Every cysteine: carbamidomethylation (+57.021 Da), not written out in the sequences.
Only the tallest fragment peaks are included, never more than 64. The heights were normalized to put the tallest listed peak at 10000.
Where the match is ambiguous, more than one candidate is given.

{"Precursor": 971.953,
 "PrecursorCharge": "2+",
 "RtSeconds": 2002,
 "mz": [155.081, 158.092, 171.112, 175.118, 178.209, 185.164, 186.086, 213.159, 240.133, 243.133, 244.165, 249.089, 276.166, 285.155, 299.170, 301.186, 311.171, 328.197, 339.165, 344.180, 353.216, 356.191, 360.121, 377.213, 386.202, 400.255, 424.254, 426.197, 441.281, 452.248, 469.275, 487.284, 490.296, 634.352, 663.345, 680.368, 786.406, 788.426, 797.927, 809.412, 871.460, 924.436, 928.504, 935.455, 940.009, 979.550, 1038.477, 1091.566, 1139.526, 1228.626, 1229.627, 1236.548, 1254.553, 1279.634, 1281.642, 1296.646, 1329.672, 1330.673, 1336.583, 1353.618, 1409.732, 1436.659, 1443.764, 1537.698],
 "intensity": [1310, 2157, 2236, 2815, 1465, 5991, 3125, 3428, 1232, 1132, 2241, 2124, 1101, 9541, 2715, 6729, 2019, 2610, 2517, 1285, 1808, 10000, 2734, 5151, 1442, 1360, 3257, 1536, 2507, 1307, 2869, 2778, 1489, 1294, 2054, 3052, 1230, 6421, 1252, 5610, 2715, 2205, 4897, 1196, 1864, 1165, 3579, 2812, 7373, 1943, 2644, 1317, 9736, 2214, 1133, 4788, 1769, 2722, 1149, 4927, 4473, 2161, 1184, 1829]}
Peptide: VLETM[+15.9949]VDTNDEW[+3.9949]ITTR - 0.90
Chemical formula: C81H131N21O32S
Cleavages seen: 12 of 15
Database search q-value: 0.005
Protein match: Beta-ketoacyl-[acyl-carrier-protein] synthase III (fabH, A5FM89)
Position in protein: 24-39
Precursor neutral mass: 1941.891 Da
Fragment annotation: 158.09 [y1-NH3], 175.12 [y1], 185.16 [a2], 213.16 [b2], 276.17 [y2], 344.18 [int(LET)], 377.21 [y3], 490.30 [y4], 663.35 [y5-NH3], 680.37 [y5], 809.41 [y6], 924.44 [y7], 1038.48 [y8], 1139.53 [y9], 1236.55 [y10-H2O], 1254.55 [y10], 1336.58 [y11-NH3], 1353.62 [y11], 1436.66 [y12-CH4SO], 1537.70 [y13-CH4SO]

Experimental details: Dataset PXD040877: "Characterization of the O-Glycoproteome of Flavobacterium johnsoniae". The sample originates from Flavobacterium johnsoniae UW101. The sample: strain: UW101; material: soluble fraction; extract: SDS-PAGE gel bands, trypsin digest. Digestion protease: trypsin. The experiment used Orbitrap Fusion Lumos as its mass spectrometer.